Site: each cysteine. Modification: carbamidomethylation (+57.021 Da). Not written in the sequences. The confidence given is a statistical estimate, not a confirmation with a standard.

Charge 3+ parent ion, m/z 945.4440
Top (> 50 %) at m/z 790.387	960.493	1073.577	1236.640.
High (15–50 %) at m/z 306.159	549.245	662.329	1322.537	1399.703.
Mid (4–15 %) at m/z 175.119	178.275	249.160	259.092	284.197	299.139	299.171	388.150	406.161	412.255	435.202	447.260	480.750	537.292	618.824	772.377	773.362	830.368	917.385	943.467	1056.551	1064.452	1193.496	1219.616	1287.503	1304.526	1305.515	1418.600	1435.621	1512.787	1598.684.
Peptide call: EEFINNTTDEELYYIK(ac)QLNEMR (very likely)
PTMs: acetylation on K16
Elemental formula: C124H188N30O44S
Source protein: DNA replication licensing factor MCM4 (MCM4, P30665)
Residues: 213-234
Taxon: Saccharomyces cerevisiae
Precursor neutral mass: 2833.310 Da
Stretches of unproven order: I4-D9
Annotated peaks: 175.12 y1+, 306.16 y2+, 435.20 y3+, 549.25 y4+, 662.33 y5+, 790.39 y6+, 960.49 y7+, 480.75 y7++, 1073.58 y8+, 537.29 y8++, 1236.64 y9+, 618.82 y9++, 1399.70 y10+, 1512.79 y11+, 259.09 b2+, 406.16 b3+, 1064.45 b9+, 1193.50 b10+, 1322.54 b11+, 1435.62 b12+, 1598.68 b13+, 772.38 y6-H2O+, 773.36 y6-NH3+, 1056.55 y8-NH3+, 1219.62 y9-NH3+, 388.15 b3-H2O+, 830.37 b7-H2O+, 1304.53 b11-H2O+, 1305.52 b11-NH3+, 1418.60 b12-NH3+, 284.20 int IK(ac), 299.17 int K(ac)Q, 412.26 int IK(ac)Q, 447.26 int YIK(ac)

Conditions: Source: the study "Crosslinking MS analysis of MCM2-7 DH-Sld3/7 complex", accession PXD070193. The material is from Saccharomyces cerevisiae. Conditions of this sample: run type: fraction series; material: purified MCM2-7 double hexamer-Sld3/Sld7 protein complex; treatment: BS3 crosslinking; dose: 5 mM BS3; extract: tryptic peptides, size exclusion enriched crosslinked peptides; fraction: SEC fraction 7. Digestion was done with trypsin. The instrument used was Orbitrap Fusion Lumos.